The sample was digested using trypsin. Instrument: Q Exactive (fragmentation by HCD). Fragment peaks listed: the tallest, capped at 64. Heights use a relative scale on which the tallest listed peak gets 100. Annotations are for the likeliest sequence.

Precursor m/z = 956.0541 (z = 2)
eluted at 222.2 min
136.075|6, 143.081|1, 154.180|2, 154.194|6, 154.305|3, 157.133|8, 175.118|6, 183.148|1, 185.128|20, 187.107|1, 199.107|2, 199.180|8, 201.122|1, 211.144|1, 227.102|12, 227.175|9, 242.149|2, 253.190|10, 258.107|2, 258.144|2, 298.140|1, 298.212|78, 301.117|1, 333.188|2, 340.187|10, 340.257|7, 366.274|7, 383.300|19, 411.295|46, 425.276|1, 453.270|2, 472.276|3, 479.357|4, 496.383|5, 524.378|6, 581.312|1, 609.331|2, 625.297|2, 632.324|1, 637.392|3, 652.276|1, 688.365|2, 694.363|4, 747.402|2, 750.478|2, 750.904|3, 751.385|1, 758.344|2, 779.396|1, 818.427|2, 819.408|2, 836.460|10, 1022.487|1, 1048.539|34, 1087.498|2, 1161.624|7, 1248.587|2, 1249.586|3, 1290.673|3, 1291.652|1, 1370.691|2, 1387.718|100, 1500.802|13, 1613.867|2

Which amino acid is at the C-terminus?
Arginine, R.

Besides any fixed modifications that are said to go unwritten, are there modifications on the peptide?
No, there is none to report.

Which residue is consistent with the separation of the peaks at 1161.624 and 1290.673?
Gap 129.049: glutamate (E), residue mass 129.043.

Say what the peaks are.
y(1) +R 175.118, y(3) +SA 333.188, y(5) +YL 609.331, y(7) +NI 836.460, y(9) +PD 1048.539, y(10) +L 1161.624, y(10)(2+) 581.312, y(11) +E 1290.673, y(12) +P 1387.718, y(12)(2+) 694.363, y(13) +L 1500.802, y(13)(2+) 750.904, b(2) +AL 185.128, b(3) +L 298.212, b(4) +I 411.295, b(5) +L 524.378, b(7) +PE 750.478, y(12)-17 1370.691, a(2) 157.133, a(4) 383.300, a(5) 496.383, internal LP-28 183.148, internal PE-28 199.107, internal LL-28 199.180, internal LS 201.122, internal LP 211.144, internal PE 227.102, internal LL 227.175, internal LPE 340.187, internal LLI 340.257, internal ILPE 453.270, imm. Y 136.075

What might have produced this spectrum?
ALLILPELPDNIYLSAR (confidence 99%)

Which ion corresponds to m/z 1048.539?
Peak at m/z 1048.539, assigned y(9): the last 9 residues (PDNIYLSAR), charge 1+.